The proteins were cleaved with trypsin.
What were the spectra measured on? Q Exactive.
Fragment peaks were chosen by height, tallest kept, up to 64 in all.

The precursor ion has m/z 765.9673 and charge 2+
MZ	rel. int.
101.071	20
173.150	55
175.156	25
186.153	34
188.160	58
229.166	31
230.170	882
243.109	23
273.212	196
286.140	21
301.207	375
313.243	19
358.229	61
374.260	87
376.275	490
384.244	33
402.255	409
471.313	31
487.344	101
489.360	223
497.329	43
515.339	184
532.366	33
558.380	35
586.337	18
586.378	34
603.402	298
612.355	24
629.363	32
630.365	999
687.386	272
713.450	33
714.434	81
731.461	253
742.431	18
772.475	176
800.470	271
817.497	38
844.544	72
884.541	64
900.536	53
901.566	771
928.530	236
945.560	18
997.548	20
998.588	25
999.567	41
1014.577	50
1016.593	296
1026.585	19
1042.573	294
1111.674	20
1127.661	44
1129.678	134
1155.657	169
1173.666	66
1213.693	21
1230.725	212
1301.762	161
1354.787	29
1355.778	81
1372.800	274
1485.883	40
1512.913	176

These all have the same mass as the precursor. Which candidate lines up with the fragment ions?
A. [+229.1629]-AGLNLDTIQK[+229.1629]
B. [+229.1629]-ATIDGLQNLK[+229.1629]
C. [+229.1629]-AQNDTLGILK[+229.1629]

B = [+229.1629]-ATIDGLQNLK[+229.1629]. Per candidate, the matched b and y ions number 6 for A, 18 for B and 6 for C.

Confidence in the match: 0.99
Peak identities: 101.071 [imm. Q], 230.170 [intact tag], 243.109 [internal QN], 273.212 [a1], 286.140 [internal IDG], 301.207 [b1], 374.260 [a2], 376.275 [y1], 384.244 [b2-H2O], 402.255 [b2], 487.344 [a3], 489.360 [y2], 497.329 [b3-H2O], 515.339 [b3], 586.378 [y3-NH3], 603.402 [y3], 612.355 [b4-H2O], 630.365 [b4], 687.386 [b5], 713.450 [y4-H2O], 714.434 [y4-NH3], 731.461 [y4], 772.475 [a6], 800.470 [b6], 844.544 [y5], 884.541 [y6-NH3], 900.536 [a7], 901.566 [y6], 928.530 [b7], 998.588 [y7-H2O], 999.567 [y7-NH3], 1014.577 [a8], 1016.593 [y7], 1042.573 [b8], 1111.674 [y8-H2O], 1127.661 [a9], 1129.678 [y8], 1155.657 [b9], 1213.693 [y9-NH3], 1230.725 [y9]